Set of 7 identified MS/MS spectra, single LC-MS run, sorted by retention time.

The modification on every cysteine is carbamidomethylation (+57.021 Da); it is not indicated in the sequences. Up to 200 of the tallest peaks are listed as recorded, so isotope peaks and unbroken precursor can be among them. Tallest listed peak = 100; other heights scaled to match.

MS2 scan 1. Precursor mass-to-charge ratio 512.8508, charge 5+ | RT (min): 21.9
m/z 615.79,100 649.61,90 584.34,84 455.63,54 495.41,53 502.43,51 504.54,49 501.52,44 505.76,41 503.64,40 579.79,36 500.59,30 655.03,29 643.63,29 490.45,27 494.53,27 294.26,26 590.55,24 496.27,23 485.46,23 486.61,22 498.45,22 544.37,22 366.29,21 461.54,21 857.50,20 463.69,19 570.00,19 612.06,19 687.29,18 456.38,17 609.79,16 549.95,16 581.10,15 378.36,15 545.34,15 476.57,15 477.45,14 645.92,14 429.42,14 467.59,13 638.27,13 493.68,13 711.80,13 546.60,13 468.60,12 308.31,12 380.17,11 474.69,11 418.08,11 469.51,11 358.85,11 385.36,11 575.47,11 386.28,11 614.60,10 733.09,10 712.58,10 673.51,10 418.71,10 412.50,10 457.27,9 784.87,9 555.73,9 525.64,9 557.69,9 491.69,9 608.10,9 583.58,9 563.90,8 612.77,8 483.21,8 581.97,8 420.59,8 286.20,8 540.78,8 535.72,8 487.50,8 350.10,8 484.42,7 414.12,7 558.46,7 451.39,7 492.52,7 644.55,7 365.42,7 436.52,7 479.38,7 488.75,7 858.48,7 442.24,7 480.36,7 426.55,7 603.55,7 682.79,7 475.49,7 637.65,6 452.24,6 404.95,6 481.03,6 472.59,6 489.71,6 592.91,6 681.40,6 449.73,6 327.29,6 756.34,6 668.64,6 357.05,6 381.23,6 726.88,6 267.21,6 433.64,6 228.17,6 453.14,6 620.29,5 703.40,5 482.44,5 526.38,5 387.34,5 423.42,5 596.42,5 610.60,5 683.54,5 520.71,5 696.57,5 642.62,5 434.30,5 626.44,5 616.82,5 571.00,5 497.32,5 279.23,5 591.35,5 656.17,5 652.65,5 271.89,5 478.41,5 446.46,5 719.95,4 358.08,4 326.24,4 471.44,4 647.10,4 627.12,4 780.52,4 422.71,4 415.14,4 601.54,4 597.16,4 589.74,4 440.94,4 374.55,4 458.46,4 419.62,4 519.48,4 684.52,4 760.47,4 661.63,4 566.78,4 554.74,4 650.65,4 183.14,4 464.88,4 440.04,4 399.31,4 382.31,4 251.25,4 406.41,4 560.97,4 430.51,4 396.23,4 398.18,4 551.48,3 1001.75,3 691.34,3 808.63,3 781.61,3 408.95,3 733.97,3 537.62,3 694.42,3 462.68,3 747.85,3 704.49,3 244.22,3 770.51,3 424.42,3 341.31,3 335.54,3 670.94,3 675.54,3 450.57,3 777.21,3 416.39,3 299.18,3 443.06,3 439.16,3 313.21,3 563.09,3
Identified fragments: y5 = 544.37, y6 = 673.51, y7 = 760.47, y8 = 857.50, y12++ = 655.03, y17+++ = 615.79, y18+++ = 649.61, b4 = 365.42, b5 = 502.43, b6++ = 308.31, b7++ = 358.85, b10++ = 501.52, b11++ = 570.00, b14+++ = 504.54, y8 iso1 = 858.48
Candidates, best first: {"GGIHHITGVEHNEEGK[Label:13C(6)15N(2)]PSESASNR[Label:13C(6)15N(4)]": 0.99}
Modified residues: a heavy SILAC label on K16 and a heavy SILAC label on R24
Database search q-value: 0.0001
Taxon: Staphylococcus aureus
Measured neutral mass: 2559.218 Da
Residues the ladder does not order: G1-H4, G8-E10, G15-K16, S20-R24

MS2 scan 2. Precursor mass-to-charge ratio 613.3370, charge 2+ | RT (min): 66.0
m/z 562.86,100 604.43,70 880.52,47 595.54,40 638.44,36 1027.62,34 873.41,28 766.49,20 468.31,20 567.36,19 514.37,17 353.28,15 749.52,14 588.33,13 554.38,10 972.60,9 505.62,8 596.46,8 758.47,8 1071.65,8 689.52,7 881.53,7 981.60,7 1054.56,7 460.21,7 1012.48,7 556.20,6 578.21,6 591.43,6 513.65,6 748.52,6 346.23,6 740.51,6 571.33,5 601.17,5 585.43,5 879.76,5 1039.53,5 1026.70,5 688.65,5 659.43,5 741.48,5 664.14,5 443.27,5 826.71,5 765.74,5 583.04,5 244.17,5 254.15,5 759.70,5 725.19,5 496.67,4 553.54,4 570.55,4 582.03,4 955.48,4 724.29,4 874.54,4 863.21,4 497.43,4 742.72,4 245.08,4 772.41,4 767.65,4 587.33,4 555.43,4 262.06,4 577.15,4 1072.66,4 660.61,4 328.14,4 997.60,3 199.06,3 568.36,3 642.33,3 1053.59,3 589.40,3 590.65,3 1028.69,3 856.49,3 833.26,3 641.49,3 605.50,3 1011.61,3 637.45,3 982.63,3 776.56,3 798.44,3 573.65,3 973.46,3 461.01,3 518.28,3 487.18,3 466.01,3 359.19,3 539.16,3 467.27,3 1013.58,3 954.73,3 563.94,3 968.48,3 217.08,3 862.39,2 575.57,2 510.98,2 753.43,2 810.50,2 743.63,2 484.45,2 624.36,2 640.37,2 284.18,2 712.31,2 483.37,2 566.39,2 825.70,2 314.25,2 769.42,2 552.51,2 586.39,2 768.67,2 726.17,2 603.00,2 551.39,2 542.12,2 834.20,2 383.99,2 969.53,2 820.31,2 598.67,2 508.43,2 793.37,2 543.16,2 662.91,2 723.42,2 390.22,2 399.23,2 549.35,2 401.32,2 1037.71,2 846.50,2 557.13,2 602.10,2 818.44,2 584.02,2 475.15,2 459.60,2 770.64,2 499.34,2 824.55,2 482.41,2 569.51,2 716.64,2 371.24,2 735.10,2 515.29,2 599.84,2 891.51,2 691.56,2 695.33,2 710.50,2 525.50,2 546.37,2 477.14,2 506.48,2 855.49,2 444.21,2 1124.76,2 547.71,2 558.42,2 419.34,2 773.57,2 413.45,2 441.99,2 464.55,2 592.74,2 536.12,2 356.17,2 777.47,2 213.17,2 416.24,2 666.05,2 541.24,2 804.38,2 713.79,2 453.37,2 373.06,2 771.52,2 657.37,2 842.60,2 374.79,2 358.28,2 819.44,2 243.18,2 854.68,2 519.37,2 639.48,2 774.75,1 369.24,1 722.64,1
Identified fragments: y2 = 254.15, y3 = 353.28, y4 = 468.31, y5 = 567.36, y6 = 638.44, y7 = 766.49, y8 = 880.52, y9 = 1027.62, y9++ = 514.37, y10++ = 562.86, b2 = 199.06, b3 = 346.23, b4 = 460.21, b5 = 588.33, b6 = 659.43, b7 = 758.47, b8 = 873.41, b9 = 972.60, b10 = 1071.65, y7-H2O = 748.52, y7-NH3 = 749.52, b4-NH3 = 443.27, b5-NH3 = 571.33, b6-NH3 = 642.33, b9-NH3 = 955.48, b10-H2O = 1053.59, b10-NH3 = 1054.56, parent-H2O++ = 604.43, b4-NH3 iso1 = 444.21, b4 iso1 = 461.01, y5 iso1 = 568.36, b5 iso1 = 589.40, y6 iso1 = 639.48, y7 iso1 = 767.65, b8 iso1 = 874.54, y8 iso1 = 881.53, b9 iso1 = 973.46, y9 iso1 = 1028.69, b10 iso1 = 1072.66
Candidates, best first: {"TPFNQAVDVVK[Label:13C(6)15N(2)]": 0.99}
Modified residues: a heavy SILAC label on K11
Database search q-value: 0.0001
Taxon: Staphylococcus aureus
Measured neutral mass: 1224.659 Da
Residues the ladder does not order: none

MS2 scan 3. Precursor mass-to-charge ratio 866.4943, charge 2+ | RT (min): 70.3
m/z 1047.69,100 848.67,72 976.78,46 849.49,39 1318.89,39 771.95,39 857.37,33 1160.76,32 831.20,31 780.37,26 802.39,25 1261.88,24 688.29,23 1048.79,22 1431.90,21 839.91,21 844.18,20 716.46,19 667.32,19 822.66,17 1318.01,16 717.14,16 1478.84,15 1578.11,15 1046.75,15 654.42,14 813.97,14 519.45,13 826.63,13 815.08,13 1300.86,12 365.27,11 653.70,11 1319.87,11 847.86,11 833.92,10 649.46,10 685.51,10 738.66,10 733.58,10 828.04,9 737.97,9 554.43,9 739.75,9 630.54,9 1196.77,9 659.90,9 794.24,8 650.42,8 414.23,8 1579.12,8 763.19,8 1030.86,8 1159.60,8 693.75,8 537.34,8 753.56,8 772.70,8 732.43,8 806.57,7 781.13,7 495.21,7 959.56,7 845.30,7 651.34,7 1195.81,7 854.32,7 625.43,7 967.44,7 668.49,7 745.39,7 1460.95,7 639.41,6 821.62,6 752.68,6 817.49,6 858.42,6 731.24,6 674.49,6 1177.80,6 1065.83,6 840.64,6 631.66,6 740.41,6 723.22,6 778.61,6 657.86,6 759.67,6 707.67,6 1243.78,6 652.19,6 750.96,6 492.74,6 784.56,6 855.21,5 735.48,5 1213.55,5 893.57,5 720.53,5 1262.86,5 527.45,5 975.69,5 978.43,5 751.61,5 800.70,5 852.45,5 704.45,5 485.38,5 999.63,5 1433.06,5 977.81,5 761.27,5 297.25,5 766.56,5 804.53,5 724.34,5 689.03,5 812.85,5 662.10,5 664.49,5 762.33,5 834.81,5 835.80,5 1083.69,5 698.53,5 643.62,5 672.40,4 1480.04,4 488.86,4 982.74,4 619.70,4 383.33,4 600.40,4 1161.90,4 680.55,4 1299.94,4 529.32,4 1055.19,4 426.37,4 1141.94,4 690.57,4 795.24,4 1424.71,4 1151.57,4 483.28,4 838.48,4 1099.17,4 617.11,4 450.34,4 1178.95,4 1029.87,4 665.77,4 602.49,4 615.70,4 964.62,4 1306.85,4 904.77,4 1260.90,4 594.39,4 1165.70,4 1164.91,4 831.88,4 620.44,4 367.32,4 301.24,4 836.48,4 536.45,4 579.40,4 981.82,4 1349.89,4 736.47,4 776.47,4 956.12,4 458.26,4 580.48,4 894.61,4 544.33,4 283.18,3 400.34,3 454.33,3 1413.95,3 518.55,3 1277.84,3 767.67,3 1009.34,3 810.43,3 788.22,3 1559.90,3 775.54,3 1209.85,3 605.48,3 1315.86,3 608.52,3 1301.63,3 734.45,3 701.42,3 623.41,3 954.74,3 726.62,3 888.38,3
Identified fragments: y3 = 383.33, y4 = 519.45, y6 = 733.58, y8 = 976.78, y9 = 1047.69, y10 = 1160.76, y11 = 1261.88, y12 = 1318.89, y12++ = 659.90, y13 = 1431.90, y15++ = 831.20, b3 = 301.24, b4 = 414.23, b7 = 685.51, b10 = 999.63, b13 = 1349.89, b14 = 1478.84, b15 = 1578.11, y3-H2O = 365.27, y11-H2O = 1243.78, y12-H2O = 1300.86, y13-H2O = 1413.95, b5-NH3 = 454.33, b6-H2O = 554.43, b12-NH3 = 1196.77, y13++ or y6-NH3 = 716.46, parent-H2O++ = 857.37, y6 iso1 = 734.45, y8 iso1 = 977.81, y9 iso1 = 1048.79, y10 iso1 = 1161.90, y11 iso1 = 1262.86, y12 iso1 = 1319.87, y13 iso1 = 1433.06, b14 iso1 = 1480.04, b15 iso1 = 1579.12
Candidates, best first: {"ATQLGTIANETIK[Label:13C(6)15N(2)]EVK[Label:13C(6)15N(2)]": 0.99}
Modified residues: a heavy SILAC label on K13 and a heavy SILAC label on K16
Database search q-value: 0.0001
Taxon: Staphylococcus aureus
Measured neutral mass: 1730.974 Da
Residues the ladder does not order: T2-Q3, N9-E10, T11-I12

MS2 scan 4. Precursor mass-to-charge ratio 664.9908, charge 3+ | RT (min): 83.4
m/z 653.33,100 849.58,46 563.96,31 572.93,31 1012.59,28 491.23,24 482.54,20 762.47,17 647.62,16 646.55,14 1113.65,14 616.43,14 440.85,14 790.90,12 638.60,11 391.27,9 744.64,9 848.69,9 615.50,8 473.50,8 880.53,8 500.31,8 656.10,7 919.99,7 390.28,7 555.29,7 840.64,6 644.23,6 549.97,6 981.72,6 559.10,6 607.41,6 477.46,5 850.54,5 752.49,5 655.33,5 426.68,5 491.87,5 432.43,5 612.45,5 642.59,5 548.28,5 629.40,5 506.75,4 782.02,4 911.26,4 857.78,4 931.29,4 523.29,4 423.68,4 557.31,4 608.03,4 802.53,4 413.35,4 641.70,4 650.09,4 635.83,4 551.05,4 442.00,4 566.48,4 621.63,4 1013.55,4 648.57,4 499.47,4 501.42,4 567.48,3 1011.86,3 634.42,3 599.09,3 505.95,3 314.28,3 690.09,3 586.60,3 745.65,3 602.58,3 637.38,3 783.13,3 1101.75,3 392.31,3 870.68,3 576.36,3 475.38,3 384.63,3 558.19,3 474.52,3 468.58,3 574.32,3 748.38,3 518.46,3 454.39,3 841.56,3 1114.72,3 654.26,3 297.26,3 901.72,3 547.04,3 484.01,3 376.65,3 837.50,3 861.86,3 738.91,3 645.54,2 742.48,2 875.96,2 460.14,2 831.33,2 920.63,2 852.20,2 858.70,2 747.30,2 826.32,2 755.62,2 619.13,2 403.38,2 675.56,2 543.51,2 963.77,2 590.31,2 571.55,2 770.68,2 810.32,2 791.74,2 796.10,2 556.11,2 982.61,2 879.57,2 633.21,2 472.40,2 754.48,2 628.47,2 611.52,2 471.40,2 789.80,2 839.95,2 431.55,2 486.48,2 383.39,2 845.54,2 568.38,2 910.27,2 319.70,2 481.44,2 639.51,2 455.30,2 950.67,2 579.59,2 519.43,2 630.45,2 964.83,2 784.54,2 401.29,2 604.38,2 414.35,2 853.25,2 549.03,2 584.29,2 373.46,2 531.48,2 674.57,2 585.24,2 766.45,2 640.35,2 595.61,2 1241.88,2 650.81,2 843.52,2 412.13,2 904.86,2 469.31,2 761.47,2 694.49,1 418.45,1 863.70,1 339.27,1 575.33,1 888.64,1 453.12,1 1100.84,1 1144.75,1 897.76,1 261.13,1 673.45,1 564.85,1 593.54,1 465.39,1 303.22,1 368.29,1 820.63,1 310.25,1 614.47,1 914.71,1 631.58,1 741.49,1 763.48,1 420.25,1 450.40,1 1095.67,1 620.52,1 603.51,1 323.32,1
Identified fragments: y4 = 500.31, y5 = 615.50, y6 = 762.47, y7 = 849.58, y8 = 1012.59, y9 = 1113.65, y13++ = 790.90, b2 = 314.28, b3 = 413.35, b5 = 638.60, b6 = 752.49, b7 = 880.53, b7++ = 440.85, b8 = 981.72, b8++ = 491.23, b9++ = 572.93, b9-H2O++ = 563.96, b10++ or y15+++ = 616.43, b5 iso1 = 639.51, y6 iso1 = 763.48, y7 iso1 = 850.54, b8 iso1 = 982.61, y8 iso1 = 1013.55, y9 iso1 = 1114.72
Candidates, best first: {"FR[Label:13C(6)15N(4)]VPQNQTYSFDDMVK[Label:13C(6)15N(2)]": 0.99}
Modified residues: a heavy SILAC label on R2 and a heavy SILAC label on K16
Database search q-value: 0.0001
Taxon: Staphylococcus aureus
Measured neutral mass: 1991.951 Da
Residues the ladder does not order: F1-R2, P4-Q5, D13-K16

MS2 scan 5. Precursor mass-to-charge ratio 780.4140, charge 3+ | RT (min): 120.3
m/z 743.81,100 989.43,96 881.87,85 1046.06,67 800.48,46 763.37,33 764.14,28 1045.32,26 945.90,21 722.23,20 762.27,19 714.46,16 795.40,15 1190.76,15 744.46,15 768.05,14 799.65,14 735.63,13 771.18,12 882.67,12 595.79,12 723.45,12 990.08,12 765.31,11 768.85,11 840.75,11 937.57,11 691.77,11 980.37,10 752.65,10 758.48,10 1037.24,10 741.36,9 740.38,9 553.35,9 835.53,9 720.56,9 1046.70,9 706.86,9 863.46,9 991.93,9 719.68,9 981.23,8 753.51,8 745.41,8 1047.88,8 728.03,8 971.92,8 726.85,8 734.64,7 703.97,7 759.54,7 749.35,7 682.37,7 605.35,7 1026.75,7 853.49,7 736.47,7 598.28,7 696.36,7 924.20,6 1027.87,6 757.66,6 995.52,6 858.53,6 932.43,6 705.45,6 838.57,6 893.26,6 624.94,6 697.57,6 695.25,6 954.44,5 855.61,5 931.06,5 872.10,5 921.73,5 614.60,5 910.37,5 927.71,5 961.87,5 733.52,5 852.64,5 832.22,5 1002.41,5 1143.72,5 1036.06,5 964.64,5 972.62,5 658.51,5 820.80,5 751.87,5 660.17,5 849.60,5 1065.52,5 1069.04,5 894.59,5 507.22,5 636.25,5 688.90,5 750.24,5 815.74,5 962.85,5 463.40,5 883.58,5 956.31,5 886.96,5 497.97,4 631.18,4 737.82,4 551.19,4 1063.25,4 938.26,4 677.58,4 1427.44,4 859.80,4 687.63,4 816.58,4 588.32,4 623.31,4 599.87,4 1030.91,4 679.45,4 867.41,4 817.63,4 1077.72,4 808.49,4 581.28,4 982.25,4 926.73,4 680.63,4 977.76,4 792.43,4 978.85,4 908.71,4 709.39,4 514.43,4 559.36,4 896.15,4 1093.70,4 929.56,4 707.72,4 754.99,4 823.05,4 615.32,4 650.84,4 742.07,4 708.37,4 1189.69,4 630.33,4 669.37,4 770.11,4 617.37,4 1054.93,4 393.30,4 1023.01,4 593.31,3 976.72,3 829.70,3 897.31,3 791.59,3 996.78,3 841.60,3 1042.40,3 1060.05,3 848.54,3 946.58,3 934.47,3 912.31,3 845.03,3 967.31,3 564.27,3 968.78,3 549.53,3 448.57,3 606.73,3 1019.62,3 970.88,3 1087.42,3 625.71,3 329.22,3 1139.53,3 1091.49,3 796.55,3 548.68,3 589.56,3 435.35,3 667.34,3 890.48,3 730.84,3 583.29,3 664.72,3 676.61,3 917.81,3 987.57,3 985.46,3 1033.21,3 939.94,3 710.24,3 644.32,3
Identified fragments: y11 = 1190.76, y11++ = 595.79, y14++ = 743.81, y15++ = 800.48, y16++ = 881.87, y17++ = 945.90, y18++ = 989.43, y19++ = 1046.06, b6 = 740.38, b7 = 853.49, y19-H2O++ = 1037.24, b6-H2O = 722.23, b7-H2O = 835.53
Candidates, best first: {"TFLSQYLPAQPGDMITLDGK[Label:13C(6)15N(2)]K[Label:13C(6)15N(2)]": 0.99}
Modified residues: a heavy SILAC label on K20 and a heavy SILAC label on K21
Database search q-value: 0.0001
Taxon: Staphylococcus aureus
Measured neutral mass: 2338.220 Da
Residues the ladder does not order: T1-F2, P8-Q10, P11-K21

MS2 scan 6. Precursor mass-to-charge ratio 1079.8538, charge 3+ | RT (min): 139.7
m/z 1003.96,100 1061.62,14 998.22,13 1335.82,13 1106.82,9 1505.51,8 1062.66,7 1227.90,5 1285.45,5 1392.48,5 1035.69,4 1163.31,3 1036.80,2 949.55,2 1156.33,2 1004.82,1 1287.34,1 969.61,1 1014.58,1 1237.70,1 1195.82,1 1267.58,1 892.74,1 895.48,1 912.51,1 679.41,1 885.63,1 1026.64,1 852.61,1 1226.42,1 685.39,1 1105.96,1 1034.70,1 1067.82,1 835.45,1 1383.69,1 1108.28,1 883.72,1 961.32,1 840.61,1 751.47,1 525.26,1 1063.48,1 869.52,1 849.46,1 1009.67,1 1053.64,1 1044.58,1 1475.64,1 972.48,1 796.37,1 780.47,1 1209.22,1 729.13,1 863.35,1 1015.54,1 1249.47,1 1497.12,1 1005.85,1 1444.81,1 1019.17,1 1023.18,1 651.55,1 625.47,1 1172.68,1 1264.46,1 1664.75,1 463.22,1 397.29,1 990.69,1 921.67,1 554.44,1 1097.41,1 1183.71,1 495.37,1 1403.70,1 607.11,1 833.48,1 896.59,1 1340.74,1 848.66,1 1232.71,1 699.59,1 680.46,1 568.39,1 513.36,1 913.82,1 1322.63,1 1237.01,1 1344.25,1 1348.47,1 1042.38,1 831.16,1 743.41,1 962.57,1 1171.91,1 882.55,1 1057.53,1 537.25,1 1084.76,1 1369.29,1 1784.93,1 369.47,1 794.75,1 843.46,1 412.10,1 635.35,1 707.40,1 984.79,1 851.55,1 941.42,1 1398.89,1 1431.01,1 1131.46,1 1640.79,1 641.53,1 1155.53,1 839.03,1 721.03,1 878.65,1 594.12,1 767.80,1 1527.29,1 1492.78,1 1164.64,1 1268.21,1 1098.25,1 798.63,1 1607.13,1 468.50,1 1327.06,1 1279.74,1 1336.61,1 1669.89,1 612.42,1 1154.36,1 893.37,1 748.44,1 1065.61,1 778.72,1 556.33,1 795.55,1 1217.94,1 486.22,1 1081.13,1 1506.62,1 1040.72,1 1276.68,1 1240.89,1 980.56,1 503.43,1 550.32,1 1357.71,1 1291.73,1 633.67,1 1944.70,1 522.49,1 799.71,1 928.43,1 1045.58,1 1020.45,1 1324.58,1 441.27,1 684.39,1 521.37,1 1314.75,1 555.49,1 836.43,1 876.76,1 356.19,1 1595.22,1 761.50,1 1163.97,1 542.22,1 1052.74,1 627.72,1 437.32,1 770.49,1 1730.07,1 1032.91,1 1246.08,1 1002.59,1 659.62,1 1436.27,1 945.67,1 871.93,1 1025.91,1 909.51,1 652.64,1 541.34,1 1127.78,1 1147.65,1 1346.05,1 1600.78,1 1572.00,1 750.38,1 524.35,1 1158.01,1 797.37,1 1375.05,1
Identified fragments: y16++ = 949.55, y19++ = 1106.82, y20++ = 1163.31, y21++ = 1227.90, y22++ = 1285.45, y23++ = 1335.82, y24++ = 1392.48, y26++ = 1505.51, y26+++ = 1003.96, y26-H2O+++ or y26-NH3+++ = 998.22
Candidates, best first: {"EVPELTDEIANELDAEANTVDEYK[Label:13C(6)15N(2)]ENLR[Label:13C(6)15N(4)]": 0.90}
Modified residues: a heavy SILAC label on K24 and a heavy SILAC label on R28
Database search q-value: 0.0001
Taxon: Staphylococcus aureus
Measured neutral mass: 3236.540 Da
Residues the ladder does not order: E1-V2, P3-E4, A10-E12, L13-R28

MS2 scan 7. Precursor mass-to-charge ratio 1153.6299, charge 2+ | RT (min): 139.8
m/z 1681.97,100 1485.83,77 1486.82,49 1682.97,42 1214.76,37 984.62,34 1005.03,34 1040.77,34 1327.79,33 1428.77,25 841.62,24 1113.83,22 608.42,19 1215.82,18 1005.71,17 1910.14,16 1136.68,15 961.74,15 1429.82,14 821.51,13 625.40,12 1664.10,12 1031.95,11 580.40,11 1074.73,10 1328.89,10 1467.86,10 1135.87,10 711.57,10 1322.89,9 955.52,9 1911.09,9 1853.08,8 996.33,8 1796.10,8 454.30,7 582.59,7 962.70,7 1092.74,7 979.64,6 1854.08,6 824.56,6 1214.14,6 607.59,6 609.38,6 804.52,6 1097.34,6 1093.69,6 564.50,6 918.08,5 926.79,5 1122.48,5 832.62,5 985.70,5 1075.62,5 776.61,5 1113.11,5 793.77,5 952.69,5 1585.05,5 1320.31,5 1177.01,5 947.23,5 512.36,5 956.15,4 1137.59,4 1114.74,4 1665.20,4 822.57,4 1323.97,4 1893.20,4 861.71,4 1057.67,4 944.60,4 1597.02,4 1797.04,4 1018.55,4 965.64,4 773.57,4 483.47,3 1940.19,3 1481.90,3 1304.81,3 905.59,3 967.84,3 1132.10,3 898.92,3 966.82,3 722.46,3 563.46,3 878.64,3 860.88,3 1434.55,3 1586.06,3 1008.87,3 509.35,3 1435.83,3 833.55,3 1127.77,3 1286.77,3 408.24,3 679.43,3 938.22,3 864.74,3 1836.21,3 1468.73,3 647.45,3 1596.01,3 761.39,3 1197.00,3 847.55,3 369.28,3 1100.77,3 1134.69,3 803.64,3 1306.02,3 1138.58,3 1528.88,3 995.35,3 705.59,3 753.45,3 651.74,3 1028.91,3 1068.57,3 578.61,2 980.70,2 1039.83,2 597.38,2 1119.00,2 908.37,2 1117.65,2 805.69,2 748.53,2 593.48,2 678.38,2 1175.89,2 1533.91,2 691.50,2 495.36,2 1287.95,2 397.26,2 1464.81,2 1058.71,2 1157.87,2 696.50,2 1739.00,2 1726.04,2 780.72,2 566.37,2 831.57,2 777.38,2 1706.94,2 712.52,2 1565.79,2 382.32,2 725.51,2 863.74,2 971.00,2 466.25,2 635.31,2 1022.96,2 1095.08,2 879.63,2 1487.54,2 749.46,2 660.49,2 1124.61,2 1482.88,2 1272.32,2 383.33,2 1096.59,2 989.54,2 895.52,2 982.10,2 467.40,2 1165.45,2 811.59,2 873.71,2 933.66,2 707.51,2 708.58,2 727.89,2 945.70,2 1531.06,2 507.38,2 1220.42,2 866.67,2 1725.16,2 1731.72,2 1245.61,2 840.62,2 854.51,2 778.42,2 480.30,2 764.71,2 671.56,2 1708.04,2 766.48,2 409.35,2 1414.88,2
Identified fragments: y5 = 582.59, y6 = 711.57, y7 = 824.56, y8 = 984.62, y9 = 1113.83, y10 = 1214.76, y11 = 1327.79, y12 = 1428.77, y13 = 1485.83, y14 = 1585.05, y15 = 1681.97, y15++ = 841.62, y16 = 1796.10, y18 = 1910.14, y18++ = 955.52, y19++ = 1005.03, y20++ = 1040.77, b4 = 397.26, b7 = 625.40, b8 = 722.46, b9 = 821.51, b10 = 878.64, b11 = 979.64, b12 = 1092.74, b14 = 1322.89, b16 = 1596.01, b19 = 1940.19, y13-H2O = 1467.86, y15-H2O = 1664.10, y19-H2O++ = 996.33, b7-NH3 = 608.42, b8-NH3 = 705.59, b9-H2O = 803.64, b9-NH3 = 804.52, b10-NH3 = 861.71, b11-H2O = 961.74, b12-H2O = 1074.73, b14-H2O = 1304.81, b15-H2O = 1464.81, b17-H2O = 1706.94, a4 = 369.28, a6 = 483.47, y17 or b18 = 1853.08, b7-NH3 iso1 = 609.38, y6 iso1 = 712.52, b9-NH3 iso1 = 805.69, b9 iso1 = 822.57, b10 iso1 = 879.63, b11 iso1 = 980.70, y8 iso1 = 985.70, b12 iso1 = 1093.69, y9 iso1 = 1114.74, y10 iso1 = 1215.82, b14 iso1 = 1323.97, y11 iso1 = 1328.89, y12 iso1 = 1429.82, y13 iso1 = 1486.82, y14 iso1 = 1586.06, y15-H2O iso1 = 1665.20, y15 iso1 = 1682.97, y16 iso1 = 1797.04, y18 iso1 = 1911.09
Candidates, best first: {"ILAVGGNPVGTLTECLEQSIVK[Label:13C(6)15N(2)]": 0.99}
Modified residues: a heavy SILAC label on K22
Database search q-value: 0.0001
Taxon: Staphylococcus aureus
Measured neutral mass: 2305.245 Da
Residues the ladder does not order: Q18-S19, I20-K22

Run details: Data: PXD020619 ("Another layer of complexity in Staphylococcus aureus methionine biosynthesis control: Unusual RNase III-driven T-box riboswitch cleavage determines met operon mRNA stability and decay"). The specimen is from Staphylococcus aureus subsp. aureus str. Newman. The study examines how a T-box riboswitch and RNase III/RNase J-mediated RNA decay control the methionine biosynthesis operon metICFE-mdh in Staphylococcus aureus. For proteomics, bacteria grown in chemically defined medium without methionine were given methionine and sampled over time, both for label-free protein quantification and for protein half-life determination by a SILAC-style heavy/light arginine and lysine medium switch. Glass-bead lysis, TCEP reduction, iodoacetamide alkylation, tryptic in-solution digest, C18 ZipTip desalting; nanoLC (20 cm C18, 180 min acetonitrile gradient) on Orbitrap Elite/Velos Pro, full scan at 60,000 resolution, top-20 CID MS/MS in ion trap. Proteolysis: trypsin. Fragmentation mode: CID. MS2 resolution: low (0.5 m/z tolerance).